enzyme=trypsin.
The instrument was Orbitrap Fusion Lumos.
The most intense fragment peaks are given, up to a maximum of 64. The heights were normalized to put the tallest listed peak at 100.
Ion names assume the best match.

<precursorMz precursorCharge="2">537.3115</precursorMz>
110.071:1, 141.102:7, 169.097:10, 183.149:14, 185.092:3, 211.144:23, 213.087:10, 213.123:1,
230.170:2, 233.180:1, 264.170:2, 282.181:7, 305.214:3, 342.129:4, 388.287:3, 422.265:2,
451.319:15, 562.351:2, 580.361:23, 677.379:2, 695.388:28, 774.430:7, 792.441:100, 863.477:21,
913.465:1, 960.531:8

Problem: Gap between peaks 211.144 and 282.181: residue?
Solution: The interval measures 71.037 and matches alanine (A), residue mass 71.037.

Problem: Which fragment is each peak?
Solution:
y1 +K[+304.2071] 451.32
y2 +E 580.36
y3 +D 695.39
y4 +P 792.44
y5 +A 863.48
y6 +P 960.53
b2 +LP 211.14
b3 +A 282.18
y2-H2O 562.35
y3-H2O 677.38
y4-H2O 774.43
b3-H2O 264.17
a2 183.15
internal PA-CO 141.10
internal PA 169.10
internal PD-CO 185.09
internal PD 213.09
internal PDE 342.13
tag ion 305.21

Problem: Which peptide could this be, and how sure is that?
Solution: LPAPDEK[+304.2071] (prob. 99%)

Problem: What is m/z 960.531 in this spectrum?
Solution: The ion y6 accounts for m/z 960.531: the last 6 residues (PAPDEK), charge 1+.